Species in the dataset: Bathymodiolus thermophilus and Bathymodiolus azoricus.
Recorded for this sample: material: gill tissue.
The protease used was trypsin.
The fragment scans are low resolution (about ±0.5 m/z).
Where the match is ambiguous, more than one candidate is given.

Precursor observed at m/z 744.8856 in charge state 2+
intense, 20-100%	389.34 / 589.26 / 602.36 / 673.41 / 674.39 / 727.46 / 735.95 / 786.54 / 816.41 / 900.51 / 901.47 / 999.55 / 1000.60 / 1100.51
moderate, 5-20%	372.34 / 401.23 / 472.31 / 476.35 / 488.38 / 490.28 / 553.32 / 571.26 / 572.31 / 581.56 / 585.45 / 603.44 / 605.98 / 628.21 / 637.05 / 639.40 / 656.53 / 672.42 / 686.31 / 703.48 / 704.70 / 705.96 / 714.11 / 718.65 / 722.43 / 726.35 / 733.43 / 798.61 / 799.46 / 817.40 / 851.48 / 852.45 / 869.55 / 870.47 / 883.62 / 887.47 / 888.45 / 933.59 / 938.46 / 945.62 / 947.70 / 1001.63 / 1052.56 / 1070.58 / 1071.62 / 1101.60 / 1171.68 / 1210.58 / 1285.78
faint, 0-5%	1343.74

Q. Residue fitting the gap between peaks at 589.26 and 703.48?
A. Difference 114.22, in line with asparagine (N) (residue mass 114.04).

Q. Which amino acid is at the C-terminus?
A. Lysine, K.

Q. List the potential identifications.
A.
  TDTTAVNLANVNAGK, secure, 99%

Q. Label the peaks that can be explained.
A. {"y4": 389.34, "y5": 488.38, "y6": 602.36, "y7": 673.41, "y8": 786.54, "y9": 900.51, "y10": 999.55, "y11": 1070.58, "y12": 1171.68, "y13^2": 637.05, "b5": 490.28, "b6": 589.26, "b7": 703.48, "b8": 816.41, "b9": 887.47, "b11": 1100.51, "b13": 1285.78, "y4-NH3": 372.34, "y6-NH3": 585.45, "y9-NH3": 883.62, "y11-H2O": 1052.56, "b4-H2O": 401.23, "b5-H2O": 472.31, "b6-H2O": 571.26, "b7-NH3": 686.31, "b8-NH3": 799.46, "b9-H2O": 869.55, "b9-NH3": 870.47, "precursor-H2O^2": 735.95, "y6 13C": 603.44, "y7 13C": 674.39, "b8 13C": 817.40, "b9 13C": 888.45, "y9 13C": 901.47, "y10 13C": 1000.60, "y11 13C": 1071.62, "b11 13C": 1101.60}